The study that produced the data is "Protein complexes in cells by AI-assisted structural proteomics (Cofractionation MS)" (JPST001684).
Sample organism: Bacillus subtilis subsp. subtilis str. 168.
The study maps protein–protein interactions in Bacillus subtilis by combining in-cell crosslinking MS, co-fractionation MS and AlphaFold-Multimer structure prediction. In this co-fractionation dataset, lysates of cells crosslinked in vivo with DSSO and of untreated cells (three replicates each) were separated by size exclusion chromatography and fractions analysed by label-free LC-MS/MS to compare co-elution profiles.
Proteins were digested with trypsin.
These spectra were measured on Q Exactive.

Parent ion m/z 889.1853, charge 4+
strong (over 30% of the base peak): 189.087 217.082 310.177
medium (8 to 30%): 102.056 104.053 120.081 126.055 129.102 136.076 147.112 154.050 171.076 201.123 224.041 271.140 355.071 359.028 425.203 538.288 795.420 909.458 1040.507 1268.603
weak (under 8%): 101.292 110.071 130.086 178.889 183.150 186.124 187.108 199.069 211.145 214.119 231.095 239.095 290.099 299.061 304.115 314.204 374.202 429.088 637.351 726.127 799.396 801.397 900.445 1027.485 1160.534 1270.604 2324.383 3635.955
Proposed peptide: SESDSVFNQHGITVLVDKESLDIMNGTVIDYK (0.90)
Modifications: none
Formula: C154H245N39O55S
Calculated mass: 3552.7294 Da
Share of listed intensity explained: 68%
Source protein: Core domain-containing protein (SC09_contig4orf00199, A0A0D1KGW1)
Annotation:
102.06: immonium E
104.05: immonium M
110.07: immonium H
120.08: immonium F
129.10: y1-H2O
130.09: y1-NH3
136.08: immonium Y
147.11: y1
187.11: internal SV
189.09: a2
199.07: b2-H2O
201.12: internal TV
217.08: b2
290.10: internal SDS
304.12: b3
310.18: y2
425.20: y3
538.29: y4
637.35: y5
795.42: y7
799.40: y14++
909.46: y8
1040.51: y9
1268.60: y11